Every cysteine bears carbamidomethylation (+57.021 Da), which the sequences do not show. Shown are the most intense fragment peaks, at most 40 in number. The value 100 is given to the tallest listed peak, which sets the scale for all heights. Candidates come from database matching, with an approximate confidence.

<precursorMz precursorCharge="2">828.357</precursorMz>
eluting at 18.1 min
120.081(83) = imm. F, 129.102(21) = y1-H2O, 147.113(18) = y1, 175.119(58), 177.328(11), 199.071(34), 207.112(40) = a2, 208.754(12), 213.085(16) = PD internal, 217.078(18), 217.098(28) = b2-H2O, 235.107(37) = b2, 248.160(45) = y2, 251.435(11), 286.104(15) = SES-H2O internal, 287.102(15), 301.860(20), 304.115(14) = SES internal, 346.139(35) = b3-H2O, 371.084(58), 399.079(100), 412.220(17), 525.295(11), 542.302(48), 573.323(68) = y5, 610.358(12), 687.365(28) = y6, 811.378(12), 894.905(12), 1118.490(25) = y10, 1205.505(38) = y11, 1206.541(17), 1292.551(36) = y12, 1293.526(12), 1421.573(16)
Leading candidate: FSESSSNDDNPDITK (prob. 99%)
PTMs: none
Calculated monoisotopic mass: 1654.6958 Da
Share of listed intensity explained: 53%
Bond coverage: 8 of 14

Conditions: The protease used was trypsin. Instrument: Q Exactive; fragmentation: HCD.